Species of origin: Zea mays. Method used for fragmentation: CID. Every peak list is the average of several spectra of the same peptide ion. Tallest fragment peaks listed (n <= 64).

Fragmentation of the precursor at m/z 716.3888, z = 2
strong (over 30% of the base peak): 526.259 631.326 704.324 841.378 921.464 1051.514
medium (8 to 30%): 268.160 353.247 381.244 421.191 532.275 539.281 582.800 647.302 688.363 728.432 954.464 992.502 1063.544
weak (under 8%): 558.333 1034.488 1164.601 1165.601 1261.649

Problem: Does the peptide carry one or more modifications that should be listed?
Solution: Nope.

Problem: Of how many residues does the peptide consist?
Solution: It has 14 residues.

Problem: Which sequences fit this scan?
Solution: GLPLPIHGDGSNVR
Estimated confidence: 0.99

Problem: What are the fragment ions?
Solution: {"532.275": "y5", "647.302": "y6", "704.324": "y7", "841.378": "y8", "421.191": "y8(2+)", "954.464": "y9", "1051.514": "y10", "526.259": "y10(2+)", "1164.601": "y11", "582.800": "y11(2+)", "1261.649": "y12", "631.326": "y12(2+)", "268.160": "b3", "381.244": "b4", "728.432": "b7", "1034.488": "y10-NH3", "353.247": "a4", "558.333": "internal PLPIH", "1165.601": "y11 isotope"}

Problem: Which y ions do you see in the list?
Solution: y5, y6, y7, y8, y9, y10, y11 and y12.

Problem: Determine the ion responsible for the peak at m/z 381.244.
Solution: m/z: 381.244 | Ion: b4 | Description: the first 4 residues (GLPL), charge 1+